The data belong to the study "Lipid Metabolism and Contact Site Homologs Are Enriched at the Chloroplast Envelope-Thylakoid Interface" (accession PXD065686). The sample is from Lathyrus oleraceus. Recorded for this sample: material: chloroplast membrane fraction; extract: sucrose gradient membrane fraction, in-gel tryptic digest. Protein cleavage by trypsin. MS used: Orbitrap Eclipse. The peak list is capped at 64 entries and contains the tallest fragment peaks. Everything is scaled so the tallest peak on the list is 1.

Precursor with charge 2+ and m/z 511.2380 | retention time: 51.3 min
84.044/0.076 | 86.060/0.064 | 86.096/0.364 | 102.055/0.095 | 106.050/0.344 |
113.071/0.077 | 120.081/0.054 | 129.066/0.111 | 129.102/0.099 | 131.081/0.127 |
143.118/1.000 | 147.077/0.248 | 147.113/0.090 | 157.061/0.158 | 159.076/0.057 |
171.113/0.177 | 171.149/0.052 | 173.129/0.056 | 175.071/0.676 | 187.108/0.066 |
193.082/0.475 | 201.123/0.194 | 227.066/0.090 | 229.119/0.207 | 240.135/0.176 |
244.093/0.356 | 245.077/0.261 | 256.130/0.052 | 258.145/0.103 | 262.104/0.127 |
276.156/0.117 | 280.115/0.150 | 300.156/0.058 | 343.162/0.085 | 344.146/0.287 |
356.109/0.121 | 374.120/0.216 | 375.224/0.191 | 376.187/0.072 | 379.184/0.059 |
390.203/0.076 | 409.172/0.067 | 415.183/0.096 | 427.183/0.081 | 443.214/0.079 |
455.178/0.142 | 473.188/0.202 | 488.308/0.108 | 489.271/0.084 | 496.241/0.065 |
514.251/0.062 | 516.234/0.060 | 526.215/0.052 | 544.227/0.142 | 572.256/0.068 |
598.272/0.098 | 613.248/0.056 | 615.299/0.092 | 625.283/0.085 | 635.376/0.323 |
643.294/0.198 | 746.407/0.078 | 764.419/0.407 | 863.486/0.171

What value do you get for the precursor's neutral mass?
The m/z less the proton mass (1.00728), all multiplied by 2, is 1020.461 Da.

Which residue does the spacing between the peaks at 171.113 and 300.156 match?
The spacing comes out at 129.043. That corresponds to glutamate (E), residue mass 129.043.

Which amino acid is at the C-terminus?
Serine, S.

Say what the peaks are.
y1+: 106.05
y2+: 193.08
y3+: 280.12
y4+: 379.18
b2+: 171.11
b3+: 300.16
b4+: 415.18
b5+: 544.23
b6+: 643.29
y2-H2O+: 175.07
y3-H2O+: 262.10
b5-H2O+: 526.22
b6-H2O+: 625.28
a2+: 143.12
a5+: 516.23
a6+: 615.30
int DEV: 344.15
int EDE-H2O: 356.11
int EDE: 374.12
int DEVV: 443.21
int EDEV: 473.19
imm E-H2O: 84.04
imm L/I: 86.10
imm E: 102.06

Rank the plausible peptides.
GLEDEVVSSS
Match confidence: high
Alternatives: n/a

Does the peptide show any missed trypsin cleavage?
No.

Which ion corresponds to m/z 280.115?
The identity of the m/z 280.115 peak is y3+: the last 3 residues (SSS), charge 1+.